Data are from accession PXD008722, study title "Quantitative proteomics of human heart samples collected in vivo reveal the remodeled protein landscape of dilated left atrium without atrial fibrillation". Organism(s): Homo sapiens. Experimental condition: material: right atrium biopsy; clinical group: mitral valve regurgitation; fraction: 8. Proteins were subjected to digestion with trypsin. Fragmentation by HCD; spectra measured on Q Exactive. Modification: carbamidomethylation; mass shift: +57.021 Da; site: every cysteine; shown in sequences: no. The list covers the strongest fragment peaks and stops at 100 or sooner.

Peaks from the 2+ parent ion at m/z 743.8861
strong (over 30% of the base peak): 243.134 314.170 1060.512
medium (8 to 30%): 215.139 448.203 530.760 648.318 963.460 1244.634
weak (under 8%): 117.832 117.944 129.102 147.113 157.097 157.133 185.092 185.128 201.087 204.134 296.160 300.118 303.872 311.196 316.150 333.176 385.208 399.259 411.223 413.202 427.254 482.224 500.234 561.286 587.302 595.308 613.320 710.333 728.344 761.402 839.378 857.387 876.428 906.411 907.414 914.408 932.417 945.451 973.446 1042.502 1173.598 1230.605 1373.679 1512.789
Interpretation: IEALPSDISIDEGK - near certain
Elemental formula: C64H107N15O25
Protein's organism: Homo sapiens
Measured neutral mass: 1485.758 Da
Residues the ladder does not order: none
Peak identities: y10 = 1060.512, b3 = 314.170, b2 = 243.134, a2 = 215.139, y10^2 = 530.760, y6 = 648.318, y12 = 1244.634, y9 = 963.460, y4 = 448.203, y7 = 761.402, a4 = 399.259, y10-H2O = 1042.502, internal PSD = 300.118, y11 = 1173.598, y8 = 876.428, internal LPSD = 413.202, internal EA = 201.087, y5 = 561.286, y3 = 333.176, internal PSDIS = 500.234, internal PS = 185.092, y1-H2O = 129.102, internal AL-CO = 157.133, y2 = 204.134, b4 = 427.254, internal PS-CO = 157.097, internal PSDISI = 613.320, internal AL = 185.128, b3-H2O = 296.160, y13 = 1373.679, y11^2 = 587.302, internal EALP = 411.223, y9-H2O = 945.451, y3-NH3 = 316.150, y1 = 147.113